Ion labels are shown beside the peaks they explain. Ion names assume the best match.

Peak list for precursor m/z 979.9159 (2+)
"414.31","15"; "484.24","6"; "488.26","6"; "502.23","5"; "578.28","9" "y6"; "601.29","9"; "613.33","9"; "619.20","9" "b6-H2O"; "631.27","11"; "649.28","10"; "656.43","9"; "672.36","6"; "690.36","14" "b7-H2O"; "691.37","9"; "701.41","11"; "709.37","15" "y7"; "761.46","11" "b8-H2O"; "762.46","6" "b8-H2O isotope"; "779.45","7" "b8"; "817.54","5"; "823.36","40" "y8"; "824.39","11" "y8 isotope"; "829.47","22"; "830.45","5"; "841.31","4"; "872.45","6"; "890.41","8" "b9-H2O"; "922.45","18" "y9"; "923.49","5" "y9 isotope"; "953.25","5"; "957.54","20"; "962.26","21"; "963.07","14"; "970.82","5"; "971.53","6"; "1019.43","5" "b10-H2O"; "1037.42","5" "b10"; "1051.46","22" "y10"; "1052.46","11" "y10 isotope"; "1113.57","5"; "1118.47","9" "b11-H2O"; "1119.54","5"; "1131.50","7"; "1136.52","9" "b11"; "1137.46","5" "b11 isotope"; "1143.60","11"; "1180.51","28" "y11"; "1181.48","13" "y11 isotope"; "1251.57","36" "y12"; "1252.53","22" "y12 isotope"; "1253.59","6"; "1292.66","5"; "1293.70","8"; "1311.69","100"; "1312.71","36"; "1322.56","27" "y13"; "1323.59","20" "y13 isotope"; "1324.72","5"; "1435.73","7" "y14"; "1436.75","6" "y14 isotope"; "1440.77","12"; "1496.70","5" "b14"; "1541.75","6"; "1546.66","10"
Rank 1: SYDGTLAAEEVNMDGDSGK 0.99
Mods: none
Calculated mass: 1957.8211 Da
Explained intensity: 47%
Bond coverage: 10 of 18
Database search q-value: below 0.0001
Neutral mass: 1957.817 Da
Order not shown by the fragments: S1-T5, G15-K19

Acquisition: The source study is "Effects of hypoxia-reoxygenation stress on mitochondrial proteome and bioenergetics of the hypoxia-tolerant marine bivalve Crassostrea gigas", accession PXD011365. Taxonomy: Magallana gigas. The sample: material: gill mitochondria; extract: phosphoprotein-enriched mitochondrial proteins. Proteins were subjected to digestion with trypsin. Expect fragment mass errors of up to 0.5 m/z.